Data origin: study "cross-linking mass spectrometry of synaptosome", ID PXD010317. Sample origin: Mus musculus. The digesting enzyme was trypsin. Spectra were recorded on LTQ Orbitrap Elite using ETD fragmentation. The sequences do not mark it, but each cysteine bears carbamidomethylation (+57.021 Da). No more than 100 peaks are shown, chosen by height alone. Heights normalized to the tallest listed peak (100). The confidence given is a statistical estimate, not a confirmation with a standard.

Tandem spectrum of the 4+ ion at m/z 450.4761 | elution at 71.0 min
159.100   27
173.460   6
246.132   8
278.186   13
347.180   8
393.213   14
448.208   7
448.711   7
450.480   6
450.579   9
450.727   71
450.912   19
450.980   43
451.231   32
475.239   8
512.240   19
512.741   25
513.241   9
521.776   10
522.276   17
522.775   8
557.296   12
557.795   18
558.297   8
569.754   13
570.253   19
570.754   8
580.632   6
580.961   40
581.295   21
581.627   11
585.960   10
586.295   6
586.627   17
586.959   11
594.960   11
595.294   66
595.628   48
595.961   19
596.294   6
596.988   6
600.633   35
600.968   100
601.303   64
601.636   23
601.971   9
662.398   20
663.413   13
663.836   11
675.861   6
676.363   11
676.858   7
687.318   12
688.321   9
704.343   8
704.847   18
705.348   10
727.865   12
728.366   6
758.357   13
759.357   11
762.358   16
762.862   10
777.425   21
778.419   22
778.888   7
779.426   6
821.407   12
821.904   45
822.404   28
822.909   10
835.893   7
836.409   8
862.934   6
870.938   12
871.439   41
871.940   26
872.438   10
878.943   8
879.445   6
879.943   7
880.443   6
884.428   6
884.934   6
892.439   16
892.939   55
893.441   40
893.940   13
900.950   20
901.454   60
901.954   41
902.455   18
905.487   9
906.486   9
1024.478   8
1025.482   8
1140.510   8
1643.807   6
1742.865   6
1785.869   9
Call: LFDLRDQHADPQTSR - very strong
Theoretical neutral mass: 1797.8758 Da; Precursor mass error: -0.3 ppm; Matched intensity: 18%; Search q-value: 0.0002; From protein: RasGAP-activating-like protein 1 (Rasal1, Q9Z268); Position in protein: 482-496; Species: Mus musculus; Neutral mass: 1797.875 Da; Residues the ladder does not order: L1-F2, L4-R5, D10-P11
Assignments: 159.100 z1; 246.132 z2; 278.186 c2; 347.180 z3; 393.213 c3; 448.208 z8^2; 448.711 z8^2 13C; 450.480 parent^4; 475.239 z4; 512.240 z9^2; 512.741 z9^2 13C; 513.241 z9^2 13C2; 521.776 c8^2; 557.296 c9^2; 569.754 z10^2; 662.398 c5; 687.318 z6; 688.321 z6 13C; 704.343 z12^2; 758.357 z7; 759.357 z7 13C; 777.425 c6; 821.407 c14^2; 905.487 c7; 906.486 c7 13C; 1024.478 z9+H; 1025.482 z9+H 13C